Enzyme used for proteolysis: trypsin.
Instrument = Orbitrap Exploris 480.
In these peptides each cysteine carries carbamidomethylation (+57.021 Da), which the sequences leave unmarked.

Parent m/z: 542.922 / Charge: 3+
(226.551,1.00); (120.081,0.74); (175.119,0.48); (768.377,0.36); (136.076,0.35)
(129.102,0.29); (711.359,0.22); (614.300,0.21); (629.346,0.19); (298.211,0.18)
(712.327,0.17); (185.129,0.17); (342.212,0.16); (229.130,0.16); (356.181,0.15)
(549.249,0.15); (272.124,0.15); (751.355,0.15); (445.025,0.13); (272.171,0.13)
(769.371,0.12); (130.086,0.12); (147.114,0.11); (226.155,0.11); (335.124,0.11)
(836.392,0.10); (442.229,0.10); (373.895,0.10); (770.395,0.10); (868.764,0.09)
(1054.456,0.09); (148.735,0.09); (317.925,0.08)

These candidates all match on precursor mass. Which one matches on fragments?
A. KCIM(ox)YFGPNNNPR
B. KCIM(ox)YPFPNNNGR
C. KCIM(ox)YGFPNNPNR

Select A (KCIM(ox)YFGPNNNPR).

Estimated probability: 0.99
Ions assigned: 120.081 = immonium F | 175.119 = y1 | 768.377 = y7 | 136.076 = immonium Y | 711.359 = y6 | 614.300 = y5 | 712.327 = b5 | 356.181 = y6++ | 549.249 = b4 | 751.355 = y7-NH3 | 272.171 = y2